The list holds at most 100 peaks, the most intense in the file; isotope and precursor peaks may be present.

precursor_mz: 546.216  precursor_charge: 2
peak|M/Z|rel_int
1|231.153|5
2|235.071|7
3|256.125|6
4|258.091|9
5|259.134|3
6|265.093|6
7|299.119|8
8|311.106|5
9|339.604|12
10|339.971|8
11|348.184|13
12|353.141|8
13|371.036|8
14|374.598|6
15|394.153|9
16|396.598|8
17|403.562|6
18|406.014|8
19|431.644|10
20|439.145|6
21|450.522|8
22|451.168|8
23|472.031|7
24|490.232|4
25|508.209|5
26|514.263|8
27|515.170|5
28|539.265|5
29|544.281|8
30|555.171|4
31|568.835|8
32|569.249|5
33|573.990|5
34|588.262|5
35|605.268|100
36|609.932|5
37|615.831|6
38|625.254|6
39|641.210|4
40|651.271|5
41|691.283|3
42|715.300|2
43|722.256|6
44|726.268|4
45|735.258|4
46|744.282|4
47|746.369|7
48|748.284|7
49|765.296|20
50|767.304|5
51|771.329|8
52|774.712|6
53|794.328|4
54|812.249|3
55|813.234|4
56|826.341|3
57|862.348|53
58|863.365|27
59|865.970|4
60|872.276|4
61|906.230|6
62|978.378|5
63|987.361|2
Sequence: NDPC[Carbamidomethyl]PC[Carbamidomethyl]GSGK (near certain)
Modified residues: carbamidomethylation on C4 and carbamidomethylation on C6
Chemical formula: C41H66N14O17S2
Theoretical neutral mass: 1090.4172 Da
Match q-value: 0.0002
Observed mass: 1090.417 Da
Fragment annotation:
605.268 y(6)
862.348 y(8)
765.296 y(7)
348.184 y(4)
508.209 y(5)
515.170 internal PC[Carbamidomethyl]PC[Carbamidomethyl]

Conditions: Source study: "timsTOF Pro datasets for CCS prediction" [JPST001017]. Sampled organism(s): Escherichia coli. The sample: run type: fraction series; extract: tryptic digest, SCX StageTip fractionation; fraction: SCX fraction 2. Digestion enzyme: trypsin. Source instrument: timsTOF Pro.